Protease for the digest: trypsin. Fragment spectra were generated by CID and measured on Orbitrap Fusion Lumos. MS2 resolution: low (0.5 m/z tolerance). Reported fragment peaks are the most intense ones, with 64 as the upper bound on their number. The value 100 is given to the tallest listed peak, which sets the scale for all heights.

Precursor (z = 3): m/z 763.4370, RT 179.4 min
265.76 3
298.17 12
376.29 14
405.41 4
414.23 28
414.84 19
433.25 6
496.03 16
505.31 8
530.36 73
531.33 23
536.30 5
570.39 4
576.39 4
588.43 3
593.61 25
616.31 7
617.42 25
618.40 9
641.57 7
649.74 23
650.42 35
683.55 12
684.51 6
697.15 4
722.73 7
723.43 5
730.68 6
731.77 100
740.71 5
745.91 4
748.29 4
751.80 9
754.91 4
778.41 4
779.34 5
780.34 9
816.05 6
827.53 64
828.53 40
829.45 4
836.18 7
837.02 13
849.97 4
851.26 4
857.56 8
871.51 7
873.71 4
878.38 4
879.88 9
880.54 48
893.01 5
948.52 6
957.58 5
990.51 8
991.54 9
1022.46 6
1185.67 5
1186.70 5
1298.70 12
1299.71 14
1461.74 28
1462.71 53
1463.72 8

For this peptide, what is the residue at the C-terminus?
K = lysine.

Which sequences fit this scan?
(tmt)-NLLLSGDNELYPLSPGK(tmt)
How sure: firm, 99%
Runners-up: none close

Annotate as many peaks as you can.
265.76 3 y3++
298.17 12 unknown
376.29 14 y1+
405.41 4 unknown
414.23 28 y6++ or b6++
414.84 19 unknown
433.25 6 y2+
496.03 16 y7++
505.31 8 unknown
530.36 73 y3+
531.33 23 y3+ 13C
536.30 5 unknown
570.39 4 b3+
576.39 4 unknown
588.43 3 unknown
593.61 25 b9++
616.31 7 unknown
617.42 25 y4+
618.40 9 y4+ 13C
641.57 7 unknown
649.74 23 b10++
650.42 35 unknown
683.55 12 b4+
684.51 6 b4+ 13C
697.15 4 unknown
722.73 7 unknown
723.43 5 unknown
730.68 6 unknown
731.77 100 y11++ or b11++
740.71 5 unknown
745.91 4 unknown
748.29 4 unknown
751.80 9 unknown
754.91 4 unknown
778.41 4 unknown
779.34 5 unknown
780.34 9 b12++
816.05 6 unknown
827.53 64 y6+ or b6+
828.53 40 unknown
829.45 4 unknown
836.18 7 unknown
837.02 13 unknown
849.97 4 unknown
851.26 4 unknown
857.56 8 unknown
871.51 7 unknown
873.71 4 unknown
878.38 4 unknown
879.88 9 b14++
880.54 48 unknown
893.01 5 unknown
948.52 6 unknown
957.58 5 unknown
990.51 8 y7+
991.54 9 unknown
1022.46 6 unknown
1185.67 5 b9+
1186.70 5 unknown
1298.70 12 b10+
1299.71 14 unknown
1461.74 28 y11+ or b11+
1462.71 53 unknown
1463.72 8 unknown

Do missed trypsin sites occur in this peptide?
None.

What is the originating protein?
Oxysterol-binding protein-related protein 5 (OSBPL5, Q9H0X9), residues 31 to 47.

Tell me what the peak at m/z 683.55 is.
That peak, m/z 683.55, is b4+: the first 4 residues (NLLL), charge 1+.